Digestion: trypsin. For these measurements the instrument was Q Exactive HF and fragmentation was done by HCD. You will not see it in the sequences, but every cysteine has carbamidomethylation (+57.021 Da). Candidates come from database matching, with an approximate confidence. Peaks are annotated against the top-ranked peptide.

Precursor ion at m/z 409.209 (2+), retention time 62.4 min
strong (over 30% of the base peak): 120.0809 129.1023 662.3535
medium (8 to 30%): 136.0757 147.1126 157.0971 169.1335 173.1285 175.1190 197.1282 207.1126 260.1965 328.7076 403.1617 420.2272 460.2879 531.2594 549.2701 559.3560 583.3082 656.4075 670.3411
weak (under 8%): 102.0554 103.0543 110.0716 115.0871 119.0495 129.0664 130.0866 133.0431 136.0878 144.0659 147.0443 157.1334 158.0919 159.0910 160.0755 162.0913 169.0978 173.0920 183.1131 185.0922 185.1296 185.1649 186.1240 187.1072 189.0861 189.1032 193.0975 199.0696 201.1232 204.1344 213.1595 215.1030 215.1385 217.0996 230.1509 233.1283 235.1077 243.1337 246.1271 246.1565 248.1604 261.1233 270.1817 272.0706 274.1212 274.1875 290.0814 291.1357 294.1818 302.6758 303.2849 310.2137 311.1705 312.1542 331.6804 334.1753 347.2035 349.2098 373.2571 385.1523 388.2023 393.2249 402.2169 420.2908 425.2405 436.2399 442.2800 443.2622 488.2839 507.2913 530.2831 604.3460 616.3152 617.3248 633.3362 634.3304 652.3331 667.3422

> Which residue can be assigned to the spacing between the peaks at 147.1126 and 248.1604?
Observed difference: 101.0478. Matching residue: threonine (T). Residue mass: 101.0477.

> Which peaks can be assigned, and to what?
120.0809	immonium F
129.1023	y1-H2O
130.0866	y1-NH3
147.1126	y1
207.1126	a2
217.0996	b2-H2O
230.1509	y2-H2O
235.1077	b2
248.1604	y2
349.2098	y3
436.2399	y4
583.3082	y5
652.3331	y6-H2O
670.3411	y6

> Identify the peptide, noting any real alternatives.
FSFSTTK (0.99)

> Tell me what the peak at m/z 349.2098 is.
m/z 349.2098 represents y3, namely the last 3 residues (TTK), charge 1+.